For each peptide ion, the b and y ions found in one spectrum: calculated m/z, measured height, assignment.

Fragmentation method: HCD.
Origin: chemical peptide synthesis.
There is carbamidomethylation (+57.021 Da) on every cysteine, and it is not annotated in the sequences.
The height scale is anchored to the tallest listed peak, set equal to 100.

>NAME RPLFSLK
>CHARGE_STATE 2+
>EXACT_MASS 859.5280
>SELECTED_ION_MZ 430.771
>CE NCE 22
#ProductMz	intensity [%]	annotation
147.113	57	y1+
260.197	10	y2+
347.229	7	y3+
514.314	8	b4+
601.346	39	b5+
704.434	14	y6+
714.430	100	b6+

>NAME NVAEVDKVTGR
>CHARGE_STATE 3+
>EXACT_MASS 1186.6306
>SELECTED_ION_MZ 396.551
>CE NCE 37
#ProductMz	intensity [%]	annotation
175.119	41	y1+
214.119	10	b2+
232.140	21	y2+
280.679	13	y5++
333.188	100	y3+
338.193	11	y6++
387.727	12	y7++
432.257	86	y4+
452.248	8	y8++
487.767	9	y9++
560.352	60	y5+
675.378	70	y6+
774.447	32	y7+
903.489	6	y8+
974.527	4	y9+

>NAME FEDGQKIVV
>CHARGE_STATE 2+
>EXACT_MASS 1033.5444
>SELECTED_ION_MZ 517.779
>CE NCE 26
#ProductMz	intensity [%]	annotation
118.086	43	y1+
217.155	36	y2+
277.118	59	b2+
353.164	3	b6++
392.145	13	b3+
409.706	19	b7++
449.167	1	b4+
458.334	9	y4+
459.240	18	b8++
577.225	13	b5+
586.392	2	y5+
643.414	15	y6+
705.320	37	b6+
758.441	73	y7+
818.404	100	b7+
887.483	19	y8+
917.473	69	b8+